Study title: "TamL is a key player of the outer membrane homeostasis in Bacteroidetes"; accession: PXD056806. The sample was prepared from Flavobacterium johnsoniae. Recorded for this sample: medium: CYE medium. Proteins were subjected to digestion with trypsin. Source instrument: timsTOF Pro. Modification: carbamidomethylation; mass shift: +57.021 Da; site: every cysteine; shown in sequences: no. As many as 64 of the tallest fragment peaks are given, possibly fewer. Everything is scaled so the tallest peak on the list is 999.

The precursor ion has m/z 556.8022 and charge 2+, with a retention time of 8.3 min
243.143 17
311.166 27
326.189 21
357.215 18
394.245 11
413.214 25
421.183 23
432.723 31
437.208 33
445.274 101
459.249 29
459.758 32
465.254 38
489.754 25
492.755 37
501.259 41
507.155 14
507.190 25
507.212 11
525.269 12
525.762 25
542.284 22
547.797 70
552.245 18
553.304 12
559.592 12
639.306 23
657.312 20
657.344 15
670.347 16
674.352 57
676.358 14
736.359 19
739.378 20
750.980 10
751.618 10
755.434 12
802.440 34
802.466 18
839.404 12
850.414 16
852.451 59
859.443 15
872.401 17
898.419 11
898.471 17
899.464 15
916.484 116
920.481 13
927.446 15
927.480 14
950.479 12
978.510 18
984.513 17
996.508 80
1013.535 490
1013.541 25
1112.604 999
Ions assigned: y2-H2O = 243.143; b3 = 311.166; y3-NH3 = 357.215; y4 = 445.274; y5-H2O = 542.284; p-H2O++ = 547.797; b5 = 553.304; y6-NH3 = 657.312; y6 = 674.352; b7 = 739.378; y7 = 802.440; b8 = 852.451; y8-H2O = 898.471; y8-NH3 = 899.464; y8 = 916.484; y9-NH3 = 996.508; y9 = 1013.535; p = 1112.604
Rank 1: VPNKNDALNK (90%)
Mods: none; Calculated mass: 1111.5986 Da; Intensity explained: 73%; Species: Flavobacterium johnsoniae; Neutral mass: 1111.590 Da; Order taken from the database: N9-K10